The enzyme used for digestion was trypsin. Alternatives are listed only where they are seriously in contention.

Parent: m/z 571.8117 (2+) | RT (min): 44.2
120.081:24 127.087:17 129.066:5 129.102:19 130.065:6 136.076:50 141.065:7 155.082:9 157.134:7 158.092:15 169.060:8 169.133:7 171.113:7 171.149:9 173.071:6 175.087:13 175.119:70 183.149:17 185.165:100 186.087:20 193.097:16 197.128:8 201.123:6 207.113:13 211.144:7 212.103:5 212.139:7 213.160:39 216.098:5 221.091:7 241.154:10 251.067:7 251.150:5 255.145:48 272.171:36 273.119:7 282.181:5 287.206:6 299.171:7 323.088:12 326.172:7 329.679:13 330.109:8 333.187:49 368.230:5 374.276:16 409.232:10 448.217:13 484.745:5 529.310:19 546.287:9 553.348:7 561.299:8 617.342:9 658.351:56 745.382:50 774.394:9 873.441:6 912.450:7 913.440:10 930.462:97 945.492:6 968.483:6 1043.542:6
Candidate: VLGQSPLDASR [99%]
Elemental formula: C48H83N15O17 | Monoisotopic mass: 1141.6091 Da | Precursor mass error: -0.3 ppm | Cleavages seen: 9 of 10 | Source protein: UBA domain-containing protein (PTSG_01918, F2TZC1) | Position in protein: 394-404 | Protein's organism: Salpingoeca rosetta | Observed mass: 1141.609 Da
Marked peaks:
120.081 24 none
127.087 17 none
129.066 5 none
129.102 19 none
130.065 6 none
136.076 50 none
141.065 7 none
155.082 9 none
157.134 7 none
158.092 15 y1-NH3
169.060 8 none
169.133 7 none
171.113 7 internal-LG
171.149 9 none
173.071 6 none
175.087 13 none
175.119 70 y1
183.149 17 internal-PL-CO
185.165 100 a2
186.087 20 internal-GQ
193.097 16 none
197.128 8 none
201.123 6 none
207.113 13 none
211.144 7 internal-PL
212.103 5 none
212.139 7 none
213.160 39 b2
216.098 5 internal-QS
221.091 7 none
241.154 10 none
251.067 7 none
251.150 5 none
255.145 48 none
272.171 36 none
273.119 7 internal-GQS
282.181 5 none
287.206 6 none
299.171 7 internal-LGQ
323.088 12 none
326.172 7 internal-PLD
329.679 13 y6++
330.109 8 none
333.187 49 y3
368.230 5 none
374.276 16 none
409.232 10 none
448.217 13 y4
484.745 5 none
529.310 19 none
546.287 9 none
553.348 7 none
561.299 8 y5
617.342 9 none
658.351 56 y6
745.382 50 y7
774.394 9 none
873.441 6 y8
912.450 7 y9-H2O
913.440 10 y9-NH3
930.462 97 y9
945.492 6 none
968.483 6 none
1043.542 6 y10